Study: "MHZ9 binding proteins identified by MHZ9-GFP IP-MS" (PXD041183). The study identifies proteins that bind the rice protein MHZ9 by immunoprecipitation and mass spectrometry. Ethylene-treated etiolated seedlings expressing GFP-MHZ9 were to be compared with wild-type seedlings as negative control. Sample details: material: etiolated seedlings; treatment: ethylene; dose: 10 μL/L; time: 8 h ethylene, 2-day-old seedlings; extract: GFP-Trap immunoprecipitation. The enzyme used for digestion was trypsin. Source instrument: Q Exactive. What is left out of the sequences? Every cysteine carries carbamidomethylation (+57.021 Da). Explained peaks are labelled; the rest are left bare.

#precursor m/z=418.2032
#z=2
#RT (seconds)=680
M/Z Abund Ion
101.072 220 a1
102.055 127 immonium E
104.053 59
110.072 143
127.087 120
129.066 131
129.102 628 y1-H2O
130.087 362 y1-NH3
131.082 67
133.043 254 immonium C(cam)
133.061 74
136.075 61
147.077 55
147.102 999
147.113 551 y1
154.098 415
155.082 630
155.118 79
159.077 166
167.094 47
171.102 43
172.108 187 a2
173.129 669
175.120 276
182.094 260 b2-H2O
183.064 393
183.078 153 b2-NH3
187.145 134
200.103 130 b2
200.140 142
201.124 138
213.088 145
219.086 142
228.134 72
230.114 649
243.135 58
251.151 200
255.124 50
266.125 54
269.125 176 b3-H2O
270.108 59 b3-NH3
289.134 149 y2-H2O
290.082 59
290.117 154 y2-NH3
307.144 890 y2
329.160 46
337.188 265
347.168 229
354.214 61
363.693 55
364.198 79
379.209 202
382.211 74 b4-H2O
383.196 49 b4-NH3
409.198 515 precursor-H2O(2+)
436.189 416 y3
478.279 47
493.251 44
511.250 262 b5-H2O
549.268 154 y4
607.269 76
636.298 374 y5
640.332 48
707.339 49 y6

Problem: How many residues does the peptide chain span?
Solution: 7 residues in total.

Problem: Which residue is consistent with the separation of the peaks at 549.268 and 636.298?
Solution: Spacing 87.030 -> serine (S), residue mass 87.032.

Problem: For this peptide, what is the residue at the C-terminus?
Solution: Lysine, i.e. K.

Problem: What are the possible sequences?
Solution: QASLECK 0.99

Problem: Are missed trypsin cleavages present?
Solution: Missed cleavages: none.

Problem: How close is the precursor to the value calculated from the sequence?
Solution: m/z calculated: 418.2026. Resulting error: +1.5 ppm.

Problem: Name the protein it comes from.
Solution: Uncharacterized protein (OSJNBa0067N01.19, Q947X8), residues 96 to 102 (not unique: other genes encoding it, 3).